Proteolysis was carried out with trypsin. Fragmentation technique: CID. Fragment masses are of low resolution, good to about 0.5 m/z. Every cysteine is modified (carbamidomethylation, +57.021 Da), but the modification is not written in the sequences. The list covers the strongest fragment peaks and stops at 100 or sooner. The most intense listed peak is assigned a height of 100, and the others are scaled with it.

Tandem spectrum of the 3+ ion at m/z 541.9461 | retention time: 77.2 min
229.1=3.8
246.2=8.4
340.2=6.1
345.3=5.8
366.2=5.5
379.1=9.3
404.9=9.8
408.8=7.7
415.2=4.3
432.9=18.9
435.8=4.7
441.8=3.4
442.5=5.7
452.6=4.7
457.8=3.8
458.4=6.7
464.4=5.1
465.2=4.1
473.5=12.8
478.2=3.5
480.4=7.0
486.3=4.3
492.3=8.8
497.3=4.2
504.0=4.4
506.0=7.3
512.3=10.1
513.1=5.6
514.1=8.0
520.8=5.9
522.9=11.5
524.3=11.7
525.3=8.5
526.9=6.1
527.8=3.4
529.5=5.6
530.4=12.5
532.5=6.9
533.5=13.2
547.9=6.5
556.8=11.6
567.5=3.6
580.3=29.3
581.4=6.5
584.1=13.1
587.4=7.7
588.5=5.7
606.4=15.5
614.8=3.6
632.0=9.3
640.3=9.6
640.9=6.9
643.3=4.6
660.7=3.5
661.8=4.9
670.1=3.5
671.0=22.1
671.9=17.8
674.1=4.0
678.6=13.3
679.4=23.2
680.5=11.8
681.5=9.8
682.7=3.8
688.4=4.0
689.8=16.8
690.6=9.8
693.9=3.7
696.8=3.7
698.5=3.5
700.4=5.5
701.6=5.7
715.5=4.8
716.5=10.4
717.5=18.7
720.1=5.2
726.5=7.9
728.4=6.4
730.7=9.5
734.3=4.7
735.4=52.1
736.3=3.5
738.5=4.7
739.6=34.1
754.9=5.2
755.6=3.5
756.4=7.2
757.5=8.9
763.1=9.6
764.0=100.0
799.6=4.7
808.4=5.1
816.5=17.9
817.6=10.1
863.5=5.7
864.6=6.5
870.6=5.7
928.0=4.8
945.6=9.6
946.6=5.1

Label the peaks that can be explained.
[(246.2, "y2"), (345.3, "y3"), (458.4, "y4"), (587.4, "y5"), (701.6, "y6"), (816.5, "y7"), (945.6, "y8"), (473.5, "y8^2+"), (522.9, "y9^2+"), (679.4, "b6"), (808.4, "b7"), (404.9, "b7^2+"), (584.1, "b10^2+"), (640.3, "b11^2+"), (689.8, "b12^2+"), (739.6, "b13^2+"), (580.3, "b5 or y10^2+"), (680.5, "b6 M+1"), (817.6, "y7 M+1"), (946.6, "y8 M+1")]

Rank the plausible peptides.
HVDIDVEDNELVVK [high]

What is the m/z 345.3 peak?
m/z 345.3: y3, the last 3 residues (VVK), charge 1+.